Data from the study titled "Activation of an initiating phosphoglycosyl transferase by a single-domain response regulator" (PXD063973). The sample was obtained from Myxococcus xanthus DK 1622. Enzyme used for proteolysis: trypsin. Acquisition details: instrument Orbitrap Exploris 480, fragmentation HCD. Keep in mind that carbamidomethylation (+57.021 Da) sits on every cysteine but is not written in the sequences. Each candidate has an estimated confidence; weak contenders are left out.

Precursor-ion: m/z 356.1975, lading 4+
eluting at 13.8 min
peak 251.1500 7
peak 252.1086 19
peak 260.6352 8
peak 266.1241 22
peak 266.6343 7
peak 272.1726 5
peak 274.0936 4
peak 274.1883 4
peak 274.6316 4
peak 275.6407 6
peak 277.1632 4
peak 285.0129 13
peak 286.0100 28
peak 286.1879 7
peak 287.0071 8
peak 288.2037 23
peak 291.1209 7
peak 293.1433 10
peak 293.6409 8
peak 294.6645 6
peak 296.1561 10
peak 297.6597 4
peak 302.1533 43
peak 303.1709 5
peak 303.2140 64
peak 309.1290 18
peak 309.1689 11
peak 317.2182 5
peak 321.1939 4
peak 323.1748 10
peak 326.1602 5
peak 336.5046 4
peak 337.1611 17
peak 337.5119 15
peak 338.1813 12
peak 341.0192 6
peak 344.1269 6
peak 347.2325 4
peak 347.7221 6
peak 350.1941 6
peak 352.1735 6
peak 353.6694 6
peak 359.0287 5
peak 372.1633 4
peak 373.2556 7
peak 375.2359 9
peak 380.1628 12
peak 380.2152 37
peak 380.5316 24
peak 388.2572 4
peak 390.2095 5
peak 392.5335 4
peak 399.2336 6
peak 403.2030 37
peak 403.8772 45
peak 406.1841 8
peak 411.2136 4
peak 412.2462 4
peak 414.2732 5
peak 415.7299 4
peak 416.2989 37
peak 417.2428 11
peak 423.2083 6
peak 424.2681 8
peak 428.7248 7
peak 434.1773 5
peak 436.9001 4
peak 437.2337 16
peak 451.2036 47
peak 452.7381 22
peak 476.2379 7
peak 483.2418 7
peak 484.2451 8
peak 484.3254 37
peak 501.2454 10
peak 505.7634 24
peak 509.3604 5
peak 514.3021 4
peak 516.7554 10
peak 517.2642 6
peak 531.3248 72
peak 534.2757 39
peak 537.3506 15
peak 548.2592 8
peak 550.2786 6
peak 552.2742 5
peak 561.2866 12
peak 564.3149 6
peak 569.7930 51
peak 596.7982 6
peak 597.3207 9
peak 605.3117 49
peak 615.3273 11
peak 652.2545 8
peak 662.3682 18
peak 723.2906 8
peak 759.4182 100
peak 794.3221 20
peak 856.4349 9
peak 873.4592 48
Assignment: LVAAGHNPMDIKR (prob. 99%)
Mods: none
Molecular formula: C61H104N20O17S
Theoretical neutral mass: 1420.7609 Da
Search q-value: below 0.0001
Protein's organism: Myxococcus xanthus
Residues the ladder does not order: K12-R13
Ions assigned: 303.21 -> y(2)+ | 416.30 -> y(3)+ | 531.32 -> y(4)+ | 662.37 -> y(5)+ | 759.42 -> y(6)+ | 380.22 -> y(6)++ | 873.46 -> y(7)+ | 437.23 -> y(7)++ | 505.76 -> y(8)++ | 337.51 -> y(8)+++ | 534.28 -> y(9)++ | 569.79 -> y(10)++ | 605.31 -> y(11)++ | 403.88 -> y(11)+++ | 436.90 -> y(12)+++ | 286.19 -> y(2)-NH3+ | 514.30 -> y(4)-NH3+ | 856.43 -> y(7)-NH3+ | 428.72 -> y(7)-NH3++ | 596.80 -> y(11)-NH3++ | 323.17 -> b(7)-H2O++ | 615.33 -> b(12)-H2O++ | 252.11 -> internal HN | 266.12 -> internal AGH | 309.13 -> internal GHN | 337.16 -> internal AAGH | 344.13 -> internal PMD | 406.18 -> internal GHNP